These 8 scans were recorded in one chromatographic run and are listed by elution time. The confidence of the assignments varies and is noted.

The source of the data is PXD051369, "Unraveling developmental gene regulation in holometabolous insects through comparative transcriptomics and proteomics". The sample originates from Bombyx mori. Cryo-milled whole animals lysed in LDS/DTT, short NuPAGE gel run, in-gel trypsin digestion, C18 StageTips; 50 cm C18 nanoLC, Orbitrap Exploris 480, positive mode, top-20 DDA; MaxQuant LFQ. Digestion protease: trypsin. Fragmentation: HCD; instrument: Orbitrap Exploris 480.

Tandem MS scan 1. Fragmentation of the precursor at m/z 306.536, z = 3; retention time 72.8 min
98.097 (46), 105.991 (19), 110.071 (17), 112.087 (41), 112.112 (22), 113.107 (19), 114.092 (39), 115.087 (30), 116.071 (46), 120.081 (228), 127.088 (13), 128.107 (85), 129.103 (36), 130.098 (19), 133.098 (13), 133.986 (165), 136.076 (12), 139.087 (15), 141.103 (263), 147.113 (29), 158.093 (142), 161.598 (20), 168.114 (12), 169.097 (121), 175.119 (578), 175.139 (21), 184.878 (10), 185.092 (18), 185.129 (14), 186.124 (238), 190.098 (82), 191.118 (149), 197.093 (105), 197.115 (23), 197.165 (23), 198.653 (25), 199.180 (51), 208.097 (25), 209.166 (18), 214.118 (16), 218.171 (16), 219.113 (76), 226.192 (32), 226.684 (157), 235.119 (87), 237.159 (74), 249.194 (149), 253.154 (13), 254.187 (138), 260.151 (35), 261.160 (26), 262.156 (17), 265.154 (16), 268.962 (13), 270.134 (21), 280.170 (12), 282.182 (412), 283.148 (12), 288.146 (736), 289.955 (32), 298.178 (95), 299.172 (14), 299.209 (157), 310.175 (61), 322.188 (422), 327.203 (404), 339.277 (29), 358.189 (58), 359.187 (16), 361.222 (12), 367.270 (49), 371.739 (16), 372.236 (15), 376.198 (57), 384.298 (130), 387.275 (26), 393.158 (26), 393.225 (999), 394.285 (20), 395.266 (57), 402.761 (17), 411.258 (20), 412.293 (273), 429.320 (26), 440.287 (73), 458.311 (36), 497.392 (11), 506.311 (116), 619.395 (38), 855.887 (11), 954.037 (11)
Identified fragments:
y1 175.119
y2 322.188
y2++ 161.598
y3 393.225
y3++ 197.115
y4 506.311
y5 619.395
y6++ 402.761
b2 299.209
b3 412.293
y1-NH3 158.093
y3-NH3 376.198
b2-NH3 282.182
b2-H2O++ 141.103
b3-H2O 394.285
b3-NH3 395.266
b4-H2O++ 254.187
a3 384.298
int. IA 185.129
int. AF-CO 191.118
int. AF 219.113
imm(R-NH3) 112.087
imm(F) 120.081
Candidate sequences: {"LK[Carbamidomethyl]LIAFR": "strong"}
Calculated mass: 916.5858 Da; Explained intensity: 53%

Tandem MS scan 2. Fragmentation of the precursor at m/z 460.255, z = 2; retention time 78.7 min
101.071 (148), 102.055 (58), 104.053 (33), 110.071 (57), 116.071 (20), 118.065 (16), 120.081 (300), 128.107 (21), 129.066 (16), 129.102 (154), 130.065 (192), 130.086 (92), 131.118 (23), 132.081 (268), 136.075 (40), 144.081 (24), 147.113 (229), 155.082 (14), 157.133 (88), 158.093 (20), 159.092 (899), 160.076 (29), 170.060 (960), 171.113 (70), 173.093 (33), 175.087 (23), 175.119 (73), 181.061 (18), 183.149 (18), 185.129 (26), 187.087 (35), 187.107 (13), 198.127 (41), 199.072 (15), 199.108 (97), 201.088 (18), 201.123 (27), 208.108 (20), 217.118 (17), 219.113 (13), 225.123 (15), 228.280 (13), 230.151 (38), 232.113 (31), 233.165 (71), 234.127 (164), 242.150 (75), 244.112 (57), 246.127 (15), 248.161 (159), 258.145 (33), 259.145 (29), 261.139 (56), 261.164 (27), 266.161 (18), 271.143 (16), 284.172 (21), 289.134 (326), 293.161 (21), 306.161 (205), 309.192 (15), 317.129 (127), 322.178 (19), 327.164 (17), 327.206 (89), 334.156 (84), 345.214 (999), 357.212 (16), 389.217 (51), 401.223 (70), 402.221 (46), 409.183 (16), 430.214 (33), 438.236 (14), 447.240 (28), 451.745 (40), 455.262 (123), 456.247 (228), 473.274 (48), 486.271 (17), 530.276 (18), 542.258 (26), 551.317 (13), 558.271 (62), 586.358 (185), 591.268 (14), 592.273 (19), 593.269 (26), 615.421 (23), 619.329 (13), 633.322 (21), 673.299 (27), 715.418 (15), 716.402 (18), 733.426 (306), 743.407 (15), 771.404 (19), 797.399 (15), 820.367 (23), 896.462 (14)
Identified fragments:
y1 147.113
y2 248.161
y3 345.214
y4 473.274
y5 586.358
y6 733.426
b2 334.156
b3 447.240
y1-H2O 129.102
y1-NH3 130.086
y2-H2O 230.151
y3-H2O 327.206
y4-H2O 455.262
y4-NH3 456.247
y6-H2O 715.418
y6-NH3 716.402
b4-NH3 558.271
a2 306.161
p-NH3++ 451.745
int. PT-CO 171.113
int. PT 199.108
int. LQ 242.150
int. QPT 327.164
int. FLQ 389.217
int. FLQP 486.271
imm(Q) 101.071
imm(F) 120.081
imm(W) 159.092
Candidate sequences: {"WFLQPTK": "very strong"}
Calculated mass: 918.4963 Da; Explained intensity: 56%

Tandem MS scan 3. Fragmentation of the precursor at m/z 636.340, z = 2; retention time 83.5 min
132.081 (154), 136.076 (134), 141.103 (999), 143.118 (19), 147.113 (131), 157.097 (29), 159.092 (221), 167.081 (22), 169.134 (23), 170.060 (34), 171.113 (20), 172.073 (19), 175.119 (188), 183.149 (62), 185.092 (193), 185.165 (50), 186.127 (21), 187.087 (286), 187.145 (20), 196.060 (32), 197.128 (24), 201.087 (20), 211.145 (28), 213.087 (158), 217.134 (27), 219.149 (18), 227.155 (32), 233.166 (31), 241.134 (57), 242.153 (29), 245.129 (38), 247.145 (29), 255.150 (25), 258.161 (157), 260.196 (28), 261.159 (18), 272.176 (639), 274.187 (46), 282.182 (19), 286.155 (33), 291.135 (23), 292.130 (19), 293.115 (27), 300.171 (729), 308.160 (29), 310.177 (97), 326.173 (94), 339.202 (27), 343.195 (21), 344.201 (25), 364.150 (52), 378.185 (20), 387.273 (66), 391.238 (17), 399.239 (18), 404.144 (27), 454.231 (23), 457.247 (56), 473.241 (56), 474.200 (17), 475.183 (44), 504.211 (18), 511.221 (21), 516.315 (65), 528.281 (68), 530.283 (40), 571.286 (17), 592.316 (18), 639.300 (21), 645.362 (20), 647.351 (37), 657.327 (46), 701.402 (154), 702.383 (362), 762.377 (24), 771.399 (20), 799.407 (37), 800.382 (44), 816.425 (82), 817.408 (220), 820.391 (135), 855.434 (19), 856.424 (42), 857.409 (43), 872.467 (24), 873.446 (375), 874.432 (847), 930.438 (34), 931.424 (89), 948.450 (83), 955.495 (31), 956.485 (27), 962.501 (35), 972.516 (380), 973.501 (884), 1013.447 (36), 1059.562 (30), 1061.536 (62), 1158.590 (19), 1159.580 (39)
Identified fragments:
y1 175.119
y2 274.187
y3 387.273
y4 516.315
y6 701.402
y7 816.425
y8 873.446
y9 972.516
y10 1158.590
b2 300.171
b3 399.239
b5 571.286
y7-NH3 799.407
y8-H2O 855.434
y8-NH3 856.424
y9-NH3 955.495
a2 272.176
imm(W) 159.092
Candidate sequences: {"LWVGN[Deamidated]GQEIVR": "weak", "LWVGNGQ[Deamidated]EIVR": "very weak"}
The site of the modification is ambiguous.

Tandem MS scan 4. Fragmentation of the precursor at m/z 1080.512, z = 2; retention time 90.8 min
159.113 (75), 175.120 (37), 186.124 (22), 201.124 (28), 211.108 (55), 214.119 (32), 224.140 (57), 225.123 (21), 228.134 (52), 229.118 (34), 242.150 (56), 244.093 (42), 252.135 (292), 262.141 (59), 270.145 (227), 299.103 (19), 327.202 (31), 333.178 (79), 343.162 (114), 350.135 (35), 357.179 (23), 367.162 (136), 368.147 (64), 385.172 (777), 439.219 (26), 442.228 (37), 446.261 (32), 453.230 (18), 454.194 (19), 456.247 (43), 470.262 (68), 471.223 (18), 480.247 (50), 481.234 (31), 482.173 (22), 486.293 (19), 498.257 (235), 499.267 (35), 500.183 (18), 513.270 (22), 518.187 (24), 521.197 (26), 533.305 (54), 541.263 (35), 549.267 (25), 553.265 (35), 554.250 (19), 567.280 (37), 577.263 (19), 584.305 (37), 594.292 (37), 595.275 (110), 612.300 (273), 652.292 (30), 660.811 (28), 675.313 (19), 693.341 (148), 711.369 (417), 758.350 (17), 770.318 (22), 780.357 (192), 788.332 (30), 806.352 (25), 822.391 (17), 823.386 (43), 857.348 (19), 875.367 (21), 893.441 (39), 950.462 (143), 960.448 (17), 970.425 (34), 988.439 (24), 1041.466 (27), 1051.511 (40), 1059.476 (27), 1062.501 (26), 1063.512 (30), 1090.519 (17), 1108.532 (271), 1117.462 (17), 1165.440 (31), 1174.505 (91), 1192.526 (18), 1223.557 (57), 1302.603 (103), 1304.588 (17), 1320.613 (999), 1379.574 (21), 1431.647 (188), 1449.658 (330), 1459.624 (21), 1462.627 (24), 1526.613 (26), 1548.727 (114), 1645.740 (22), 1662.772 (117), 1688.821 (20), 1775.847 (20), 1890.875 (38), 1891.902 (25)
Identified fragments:
y2 262.141
y3 333.178
y4 446.261
y7 780.357
y8 893.441
y9 950.462
y10 1051.511
y11 1108.532
y12 1223.557
y13 1320.613
y13++ 660.811
y14 1449.658
y15 1548.727
y16 1662.772
y17 1775.847
y18 1890.875
b2 270.145
b3 385.172
b4 498.257
b5 612.300
b6 711.369
y6-H2O 675.313
y11-H2O 1090.519
y13-H2O 1302.603
y13-NH3++ 652.292
y14-H2O 1431.647
y16-NH3 1645.740
b2-H2O 252.135
b3-H2O 367.162
b3-NH3 368.147
b4-H2O 480.247
b4-NH3 481.234
b5-H2O 594.292
b5-NH3 595.275
b7-NH3 823.386
a2 242.150
a3 357.179
a4 470.262
a5 584.305
int. NV-CO 186.124
int. LS 201.124
int. NV 214.119
int. LN 228.134
int. DL 229.118
int. QD 244.093
int. LNV 327.202
int. DLN 343.162
int. DLNV 442.228
int. LNVE 456.247
int. QDLN 471.223
int. PDGTGL 541.263
Candidate sequences: {"[Acetyl]-VQDLNVEPDGTGLSC[Carbamidomethyl]SLADK": "moderate"}

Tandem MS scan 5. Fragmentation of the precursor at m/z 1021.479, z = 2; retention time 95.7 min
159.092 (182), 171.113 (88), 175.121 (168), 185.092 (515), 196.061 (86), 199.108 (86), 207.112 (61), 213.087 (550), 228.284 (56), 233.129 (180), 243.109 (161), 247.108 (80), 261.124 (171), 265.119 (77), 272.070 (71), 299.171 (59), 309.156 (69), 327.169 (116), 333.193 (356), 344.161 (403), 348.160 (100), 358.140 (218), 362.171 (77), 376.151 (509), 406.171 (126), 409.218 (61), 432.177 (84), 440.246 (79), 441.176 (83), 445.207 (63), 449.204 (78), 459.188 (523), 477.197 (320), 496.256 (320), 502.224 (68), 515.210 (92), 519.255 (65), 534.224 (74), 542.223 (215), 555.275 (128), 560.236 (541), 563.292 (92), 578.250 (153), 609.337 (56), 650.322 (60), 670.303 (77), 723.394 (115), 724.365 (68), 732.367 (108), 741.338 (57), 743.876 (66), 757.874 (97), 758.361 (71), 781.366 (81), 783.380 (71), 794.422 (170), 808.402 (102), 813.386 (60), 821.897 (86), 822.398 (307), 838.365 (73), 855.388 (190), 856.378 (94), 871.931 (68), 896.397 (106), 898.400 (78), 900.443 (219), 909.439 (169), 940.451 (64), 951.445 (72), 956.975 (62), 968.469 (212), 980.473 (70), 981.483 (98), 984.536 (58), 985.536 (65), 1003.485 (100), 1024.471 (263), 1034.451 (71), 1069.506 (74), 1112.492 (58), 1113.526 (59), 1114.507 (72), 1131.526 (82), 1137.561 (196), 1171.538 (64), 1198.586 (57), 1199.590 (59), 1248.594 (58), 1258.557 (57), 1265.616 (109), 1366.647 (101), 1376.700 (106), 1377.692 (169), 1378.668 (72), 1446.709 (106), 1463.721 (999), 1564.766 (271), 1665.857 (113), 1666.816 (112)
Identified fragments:
y2 333.193
y3 496.256
y4 609.337
y5 723.394
y6 794.422
y7 909.439
y8 1024.471
y9 1137.561
y10 1265.616
y12 1463.721
y12++ 732.367
y13 1564.766
b2 213.087
b3 376.151
b4 477.197
b5 578.250
y10-NH3 1248.594
y12-NH3 1446.709
b3-H2O 358.140
b4-H2O 459.188
b5-H2O 560.236
b10-H2O 1114.507
a2 185.092
a3 348.160
a4 449.204
int. TP-CO 171.113
int. TP 199.108
int. PY-CO 233.129
int. YT-H2O 247.108
int. PY 261.124
int. YT 265.119
int. ANI 299.171
int. PTQ-H2O 309.156
int. PTQ 327.169
int. PYT-H2O 344.161
int. PYT 362.171
int. PTQLD 555.275
int. PTQLDD 670.303
imm(W) 159.092
Candidate sequences: {"DPYTTPTQLDDANIYWK at M+1": "very strong"}
Calculated mass: 2039.9476 Da; Explained intensity: 60%

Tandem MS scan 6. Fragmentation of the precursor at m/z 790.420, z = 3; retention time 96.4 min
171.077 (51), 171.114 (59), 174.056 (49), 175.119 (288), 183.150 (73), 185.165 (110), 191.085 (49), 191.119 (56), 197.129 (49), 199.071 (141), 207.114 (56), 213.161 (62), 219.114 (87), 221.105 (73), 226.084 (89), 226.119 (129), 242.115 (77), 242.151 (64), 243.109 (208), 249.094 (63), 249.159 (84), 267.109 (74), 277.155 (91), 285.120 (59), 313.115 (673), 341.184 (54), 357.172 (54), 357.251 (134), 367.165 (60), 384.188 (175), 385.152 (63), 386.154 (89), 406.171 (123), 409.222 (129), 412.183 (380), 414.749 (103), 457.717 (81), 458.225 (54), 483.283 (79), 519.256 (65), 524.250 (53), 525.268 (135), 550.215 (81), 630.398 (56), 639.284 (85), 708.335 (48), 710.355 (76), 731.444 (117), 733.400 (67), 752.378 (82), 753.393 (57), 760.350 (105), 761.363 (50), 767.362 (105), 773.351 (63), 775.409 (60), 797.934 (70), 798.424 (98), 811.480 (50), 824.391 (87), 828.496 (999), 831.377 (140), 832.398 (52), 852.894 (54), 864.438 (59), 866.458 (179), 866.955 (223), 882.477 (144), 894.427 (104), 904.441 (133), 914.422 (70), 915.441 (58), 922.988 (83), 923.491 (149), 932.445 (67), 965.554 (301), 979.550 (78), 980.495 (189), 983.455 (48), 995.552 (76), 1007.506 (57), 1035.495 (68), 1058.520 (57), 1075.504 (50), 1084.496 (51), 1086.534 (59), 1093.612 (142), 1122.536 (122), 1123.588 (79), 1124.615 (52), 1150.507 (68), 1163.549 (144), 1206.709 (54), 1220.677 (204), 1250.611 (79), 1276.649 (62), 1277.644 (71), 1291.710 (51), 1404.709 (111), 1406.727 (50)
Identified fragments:
y1 175.119
y6 630.398
y7 731.444
y8 828.496
y8++ 414.749
y9 965.554
y9++ 483.283
y10 1093.612
y11 1206.709
y13++ 733.400
y14++ 797.934
y15++ 866.458
y16++ 922.988
y17++ 979.550
b2 199.071
b3 313.115
b4 412.183
b5 525.268
b7 775.409
b8 904.441
b9 1035.495
b10 1163.549
b11 1276.649
b12 1404.709
y8-NH3 811.480
a2 171.077
a3 285.120
a4 384.188
a9 1007.506
int. VL-CO 185.165
int. VL 213.161
int. QI 242.151
int. HE 267.109
y15++ M+1 866.955
y16++ M+1 923.491
b11 M+1 1277.644
Candidate sequences: {"[Delta:H(2)C(2)]-DGNVLLHEMQIQHPTASLIAR": "strong"}
Calculated mass: 2368.2321 Da; Explained intensity: 52%; Taxon: Bombyx mori

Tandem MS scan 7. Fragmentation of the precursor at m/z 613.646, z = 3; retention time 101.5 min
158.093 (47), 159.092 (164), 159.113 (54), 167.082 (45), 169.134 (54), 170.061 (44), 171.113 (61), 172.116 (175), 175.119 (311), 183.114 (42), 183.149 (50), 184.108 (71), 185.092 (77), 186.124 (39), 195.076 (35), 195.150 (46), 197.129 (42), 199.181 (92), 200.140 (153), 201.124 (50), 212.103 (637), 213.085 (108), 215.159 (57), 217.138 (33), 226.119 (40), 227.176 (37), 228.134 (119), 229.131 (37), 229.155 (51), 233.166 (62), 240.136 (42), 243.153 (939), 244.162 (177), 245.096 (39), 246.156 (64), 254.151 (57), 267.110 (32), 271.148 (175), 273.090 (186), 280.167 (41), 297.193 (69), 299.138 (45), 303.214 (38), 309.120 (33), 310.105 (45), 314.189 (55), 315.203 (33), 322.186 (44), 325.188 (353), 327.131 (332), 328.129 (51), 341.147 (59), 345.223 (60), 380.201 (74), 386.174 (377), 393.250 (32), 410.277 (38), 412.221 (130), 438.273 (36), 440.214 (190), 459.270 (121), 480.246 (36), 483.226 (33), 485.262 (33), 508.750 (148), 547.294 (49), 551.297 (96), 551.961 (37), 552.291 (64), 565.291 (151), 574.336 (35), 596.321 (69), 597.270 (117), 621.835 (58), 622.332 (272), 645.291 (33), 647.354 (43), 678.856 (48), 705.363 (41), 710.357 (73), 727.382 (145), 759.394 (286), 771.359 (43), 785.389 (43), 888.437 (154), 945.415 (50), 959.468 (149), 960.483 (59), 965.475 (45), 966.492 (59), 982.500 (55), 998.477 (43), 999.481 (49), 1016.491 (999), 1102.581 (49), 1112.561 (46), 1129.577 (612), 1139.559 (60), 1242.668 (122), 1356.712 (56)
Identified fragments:
y1 175.119
y2 246.156
y3 345.223
y4 459.270
y5 622.332
y6 759.394
y6++ 380.201
y7 888.437
y8 959.468
y8++ 480.246
y9 1016.491
y9++ 508.750
y10 1129.577
y10++ 565.291
y11 1242.668
y11++ 621.835
y12 1356.712
y12++ 678.856
y13++ 727.382
b2 271.148
b3 386.174
b4 483.226
b5 597.270
b6 710.357
y1-NH3 158.093
y2-NH3 229.131
y9-H2O 998.477
y10-NH3 1112.561
a2 243.153
int. IG 171.113
int. PN-CO 184.108
int. II-CO 199.181
int. NI-CO 200.140
int. PN 212.103
int. II 227.176
int. NI 228.134
int. EH 267.110
int. PNI 325.188
int. DPN 327.131
int. PNII 438.273
int. DPNI 440.214
y9-H2O M+1 999.481
Candidate sequences: {"[Delta:H(2)C(2)]-IMDPNIIGAEHYNVAR": "strong"}
Calculated mass: 1837.9145 Da; Explained intensity: 70%

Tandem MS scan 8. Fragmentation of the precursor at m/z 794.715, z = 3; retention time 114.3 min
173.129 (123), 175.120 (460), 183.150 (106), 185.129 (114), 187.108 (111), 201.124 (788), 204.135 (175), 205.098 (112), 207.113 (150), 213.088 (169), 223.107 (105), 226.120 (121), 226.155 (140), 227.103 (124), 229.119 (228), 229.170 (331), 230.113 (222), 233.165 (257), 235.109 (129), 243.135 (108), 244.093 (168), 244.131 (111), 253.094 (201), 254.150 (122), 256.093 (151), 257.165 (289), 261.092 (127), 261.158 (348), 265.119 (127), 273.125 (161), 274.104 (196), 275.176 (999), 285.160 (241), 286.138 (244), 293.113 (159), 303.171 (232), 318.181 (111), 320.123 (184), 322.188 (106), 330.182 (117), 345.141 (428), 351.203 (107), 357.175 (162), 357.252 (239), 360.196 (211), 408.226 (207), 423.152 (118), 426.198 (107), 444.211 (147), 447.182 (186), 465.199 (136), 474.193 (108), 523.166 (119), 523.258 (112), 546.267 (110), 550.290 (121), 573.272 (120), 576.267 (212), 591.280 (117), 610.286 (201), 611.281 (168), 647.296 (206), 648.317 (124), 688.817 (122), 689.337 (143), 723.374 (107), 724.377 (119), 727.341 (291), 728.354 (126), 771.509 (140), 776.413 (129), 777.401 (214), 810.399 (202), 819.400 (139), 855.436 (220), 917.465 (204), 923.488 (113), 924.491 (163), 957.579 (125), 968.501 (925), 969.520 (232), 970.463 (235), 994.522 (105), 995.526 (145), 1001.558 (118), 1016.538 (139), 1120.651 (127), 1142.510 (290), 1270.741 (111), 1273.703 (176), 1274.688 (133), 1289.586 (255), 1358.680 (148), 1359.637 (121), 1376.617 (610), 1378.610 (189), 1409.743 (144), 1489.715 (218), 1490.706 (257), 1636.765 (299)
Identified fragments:
y2 261.158
y3 408.226
y4 523.258
y6 727.341
y7 855.436
y8 970.463
y10 1142.510
y11 1289.586
y12 1376.617
y12++ 688.817
y13 1489.715
y14 1636.765
b2 303.171
b3 360.196
b5 576.267
b6 647.296
y2-NH3 244.131
b2-H2O 285.160
b7-H2O 728.354
b15-H2O++ 819.400
a2 275.176
int. GTD-H2O 256.093
int. GTD 274.104
int. DAV 286.138
int. AVF 318.181
int. FGD 320.123
int. GTDA 345.141
y13 M+1 1490.706
Candidate sequences: {"[Acetyl]-LFGTDAVFLSFGDDKGFDFNK": "strong"}
Calculated mass: 2381.1216 Da; Explained intensity: 37%